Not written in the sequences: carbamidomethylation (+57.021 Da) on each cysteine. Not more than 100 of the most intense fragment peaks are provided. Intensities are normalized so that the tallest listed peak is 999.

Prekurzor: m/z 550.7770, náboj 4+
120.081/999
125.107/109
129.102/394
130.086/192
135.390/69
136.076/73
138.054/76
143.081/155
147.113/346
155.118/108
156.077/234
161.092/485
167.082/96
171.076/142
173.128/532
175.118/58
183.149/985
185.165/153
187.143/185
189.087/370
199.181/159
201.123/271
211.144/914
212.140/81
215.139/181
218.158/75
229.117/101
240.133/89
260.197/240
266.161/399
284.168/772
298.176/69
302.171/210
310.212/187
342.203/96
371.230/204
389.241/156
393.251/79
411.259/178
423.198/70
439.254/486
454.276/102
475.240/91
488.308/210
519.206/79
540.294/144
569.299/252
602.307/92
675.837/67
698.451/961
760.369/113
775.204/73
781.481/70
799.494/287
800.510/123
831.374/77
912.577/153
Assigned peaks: 147.113 = y1+ +K | 284.168 = y2+ +H | 454.276 = y4+ +AV | 569.299 = y5+ +D | 201.123 = b2+ +LS | 298.176 = b3+ +P | 411.259 = b4+ +L | 129.102 = y1-H2O+ | 130.086 = y1-NH3+ | 266.161 = y2-H2O+ | 393.251 = b4-H2O+ | 173.128 = a2+ | 423.198 = internal DAVH | 120.081 = F immonium | 136.076 = Y immonium
Top hit: LSPLLAM[Oxidation]YHAQNFEDAVHK (confidence 0.90)
Bonds covered: 7 of 18
Protein: Aldehyde-alcohol dehydrogenase (adhE, B4EXR9)
Measured neutral mass: 2199.079 Da
Order not shown by the fragments: L1-S2, L5-E14, A16-V17

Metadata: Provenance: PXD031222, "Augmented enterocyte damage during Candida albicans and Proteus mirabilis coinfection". Species in the dataset: Candida albicans and Proteus mirabilis HI4320. Conditions of this sample: strain: HI4320; medium: KBM cell culture medium; treatment: none (unconditioned medium); time: 5 h. Cleaved with trypsin. Mass spectrometer: Q Exactive HF.